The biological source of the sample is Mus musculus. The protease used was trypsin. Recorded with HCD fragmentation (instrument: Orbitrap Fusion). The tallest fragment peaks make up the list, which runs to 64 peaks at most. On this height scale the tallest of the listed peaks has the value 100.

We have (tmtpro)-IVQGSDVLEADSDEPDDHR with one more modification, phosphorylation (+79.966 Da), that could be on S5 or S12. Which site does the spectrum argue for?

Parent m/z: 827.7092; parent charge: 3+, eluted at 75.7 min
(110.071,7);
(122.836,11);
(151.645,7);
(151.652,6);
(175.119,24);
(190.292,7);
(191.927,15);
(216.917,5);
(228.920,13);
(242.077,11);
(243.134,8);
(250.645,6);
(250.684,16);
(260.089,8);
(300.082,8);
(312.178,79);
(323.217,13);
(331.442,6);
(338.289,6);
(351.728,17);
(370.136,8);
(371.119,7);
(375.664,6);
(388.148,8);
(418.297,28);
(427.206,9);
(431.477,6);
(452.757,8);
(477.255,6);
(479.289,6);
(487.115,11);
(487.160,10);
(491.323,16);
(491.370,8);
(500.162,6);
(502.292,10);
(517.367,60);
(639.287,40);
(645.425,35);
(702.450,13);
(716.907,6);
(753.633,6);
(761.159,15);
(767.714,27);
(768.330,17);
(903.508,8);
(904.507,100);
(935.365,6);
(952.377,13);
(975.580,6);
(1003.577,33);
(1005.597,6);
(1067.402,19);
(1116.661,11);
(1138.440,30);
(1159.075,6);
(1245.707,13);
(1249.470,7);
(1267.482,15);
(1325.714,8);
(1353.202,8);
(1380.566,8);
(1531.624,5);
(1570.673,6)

The ions b6+ at 904.507, b7+ at 1003.577 and b9+ at 1245.707 fit S12 and not S5. Site: S12. Peptide: (tmtpro)-IVQGSDVLEADS(ph)DEPDDHR.

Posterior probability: 0.99
Peaks accounted for:
110.07: immonium H
175.12: y1+
242.08: int GSD-H2O
243.13: int LE
260.09: int GSD
312.18: y2+
375.66: y6-H2O++
388.15: int QGSD
418.30: b1+
427.21: y3+
517.37: b2+
639.29: y5+
645.43: b3+
702.45: b4+
768.33: y6+
904.51: b6+
952.38: y8-H3PO4+
975.58: a7+
1003.58: b7+
1067.40: y9-H3PO4+
1116.66: b8+
1138.44: y10-H3PO4+
1245.71: b9+
1267.48: y11-H3PO4+
1380.57: y12-H3PO4+